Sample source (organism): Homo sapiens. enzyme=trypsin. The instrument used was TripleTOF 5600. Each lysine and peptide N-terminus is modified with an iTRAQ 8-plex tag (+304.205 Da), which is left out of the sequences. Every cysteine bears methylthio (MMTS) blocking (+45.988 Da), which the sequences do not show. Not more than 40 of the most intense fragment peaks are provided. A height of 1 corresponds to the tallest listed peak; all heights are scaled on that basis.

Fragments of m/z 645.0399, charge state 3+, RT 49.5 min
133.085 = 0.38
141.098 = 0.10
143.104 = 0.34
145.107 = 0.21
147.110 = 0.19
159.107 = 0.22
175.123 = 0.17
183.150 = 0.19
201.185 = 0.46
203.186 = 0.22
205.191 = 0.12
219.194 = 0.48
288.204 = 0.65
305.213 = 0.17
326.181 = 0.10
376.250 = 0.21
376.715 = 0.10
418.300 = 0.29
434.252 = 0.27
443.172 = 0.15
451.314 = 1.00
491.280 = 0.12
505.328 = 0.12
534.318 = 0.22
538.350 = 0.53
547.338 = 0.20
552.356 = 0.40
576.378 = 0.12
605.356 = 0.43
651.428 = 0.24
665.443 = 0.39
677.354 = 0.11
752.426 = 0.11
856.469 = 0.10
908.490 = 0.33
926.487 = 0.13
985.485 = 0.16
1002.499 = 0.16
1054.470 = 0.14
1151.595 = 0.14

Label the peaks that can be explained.
| m/z | ion |
|---|---|
| 451.31 | y1 |
| 552.36 | y2 |
| 665.44 | y3 |
| 376.25 | b1 |
| 534.32 | b3 |
| 605.36 | b4 |
| 752.43 | b5 |
| 926.49 | b7 |
| 908.49 | b7-H2O |
| 1151.60 | b10-H2O |
| 305.21 | intact tag |

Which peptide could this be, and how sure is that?
ASAAFSSVGSVITK
Conf.: 0.90